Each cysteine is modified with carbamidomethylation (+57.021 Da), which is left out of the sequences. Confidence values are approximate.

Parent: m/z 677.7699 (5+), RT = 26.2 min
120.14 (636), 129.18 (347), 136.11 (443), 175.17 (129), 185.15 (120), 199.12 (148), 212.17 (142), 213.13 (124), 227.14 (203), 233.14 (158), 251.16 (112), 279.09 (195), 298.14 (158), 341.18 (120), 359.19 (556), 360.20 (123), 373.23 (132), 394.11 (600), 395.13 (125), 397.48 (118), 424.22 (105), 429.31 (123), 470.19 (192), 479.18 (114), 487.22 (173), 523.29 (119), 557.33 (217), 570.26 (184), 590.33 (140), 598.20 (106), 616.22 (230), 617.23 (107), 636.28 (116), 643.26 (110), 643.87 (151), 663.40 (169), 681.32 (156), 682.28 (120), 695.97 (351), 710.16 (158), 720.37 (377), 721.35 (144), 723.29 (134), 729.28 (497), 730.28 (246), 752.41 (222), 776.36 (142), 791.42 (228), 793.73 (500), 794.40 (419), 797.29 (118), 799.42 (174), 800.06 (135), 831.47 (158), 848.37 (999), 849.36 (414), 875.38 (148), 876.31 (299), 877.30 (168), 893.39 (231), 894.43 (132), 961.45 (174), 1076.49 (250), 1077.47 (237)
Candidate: ELKPNVLVIPEAYTKPHPSAPNLFIEQPDK
Assignment confidence: firm
Elemental formula: C157H246N38O45
Error: +0.1 ppm
Matched intensity: 46%
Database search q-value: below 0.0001
Source protein: Integrator complex subunit 9 (IntS9, Q95TS5)
Protein positions: 463-492
Stretches of unproven order: E1-V6, P10-K15, P16-S19, A20-L23, P28-K30
Interpreted peaks: 120.14 -> F immonium; 136.11 -> Y immonium; 341.18 -> b6++ or y3-H2O; 359.19 -> y3; 360.20 -> y3 13C; 470.19 -> y4-NH3; 487.22 -> y4; 598.20 -> y5-H2O; 616.22 -> y5; 617.23 -> y5 13C; 636.28 -> y11++; 681.32 -> b6; 729.28 -> y6; 730.28 -> y6 13C; 776.36 -> b7-H2O; 793.73 -> y21+++; 794.40 -> b7; 848.37 -> b15++; 876.31 -> y7; 877.30 -> y7 13C; 893.39 -> b8; 894.43 -> b8 13C

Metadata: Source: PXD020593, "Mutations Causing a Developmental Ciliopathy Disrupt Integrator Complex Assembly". Species in the dataset: Drosophila melanogaster and Homo sapiens. Experimental condition: strain: S2. Cleaved with trypsin. MS/MS acquired on Orbitrap Fusion. Low-resolution MS/MS; allow 0.5 m/z on fragment masses.